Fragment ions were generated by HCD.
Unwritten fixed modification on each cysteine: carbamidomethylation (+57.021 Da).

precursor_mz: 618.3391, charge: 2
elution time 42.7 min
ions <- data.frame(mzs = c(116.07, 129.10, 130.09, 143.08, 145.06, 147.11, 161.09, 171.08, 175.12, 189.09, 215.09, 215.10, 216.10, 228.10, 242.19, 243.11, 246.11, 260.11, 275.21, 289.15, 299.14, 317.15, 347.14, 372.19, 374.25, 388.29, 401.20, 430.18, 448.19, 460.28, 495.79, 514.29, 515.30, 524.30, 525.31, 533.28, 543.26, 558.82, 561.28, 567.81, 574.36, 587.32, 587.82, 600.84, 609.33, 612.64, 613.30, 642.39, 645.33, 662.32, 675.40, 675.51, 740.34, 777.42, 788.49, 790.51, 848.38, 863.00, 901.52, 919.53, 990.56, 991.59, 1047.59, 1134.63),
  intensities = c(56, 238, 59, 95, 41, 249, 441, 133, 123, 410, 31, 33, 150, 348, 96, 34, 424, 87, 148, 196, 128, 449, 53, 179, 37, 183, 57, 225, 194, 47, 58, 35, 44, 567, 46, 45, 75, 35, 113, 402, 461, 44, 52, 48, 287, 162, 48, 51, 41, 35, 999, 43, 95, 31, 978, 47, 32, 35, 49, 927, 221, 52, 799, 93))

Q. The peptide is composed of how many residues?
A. Length: 12 residues.

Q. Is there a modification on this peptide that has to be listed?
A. Modifications to report: none.

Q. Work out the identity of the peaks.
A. y1-H2O 129.10, y1-NH3 130.09, int(SG) 145.06, y1 147.11, a2 161.09, b2-H2O 171.08, b2 189.09, int(SGA) 216.10, b3-H2O 228.10, int(LK) 242.19, b3 246.11, int(GAM) 260.11, y2 275.21, a4 289.15, b4-H2O 299.14, b4 317.15, int(SGAM) 347.14, y3 388.29, int(LTGE) 401.20, b5-H2O 430.18, b5 448.19, y9^2 495.79, y10-H2O^2 515.30, y10^2 524.30, a6 533.28, b6-H2O 543.26, b6 561.28, y11^2 567.81, y5 574.36, p-H2O^2 609.33, b7 662.32, y6 675.40, y7 788.49, b9 848.38, y8-H2O 901.52, y8 919.53, y9 990.56, y10 1047.59, y11 1134.63

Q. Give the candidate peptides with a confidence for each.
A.
#1 TSGAMLTGELKK - confident, 99%

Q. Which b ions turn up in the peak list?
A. b2, b3, b4, b5, b6, b7 and b9.

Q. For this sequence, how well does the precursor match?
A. Theoretical m/z = 618.3368, thus error = +3.7 ppm.

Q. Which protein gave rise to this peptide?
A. Tryptophan--tRNA ligase, cytoplasmic (WARS1, P23381), residues 421 to 432.

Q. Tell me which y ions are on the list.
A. y1, y2, y3, y5, y6, y7, y8, y9, y10 and y11.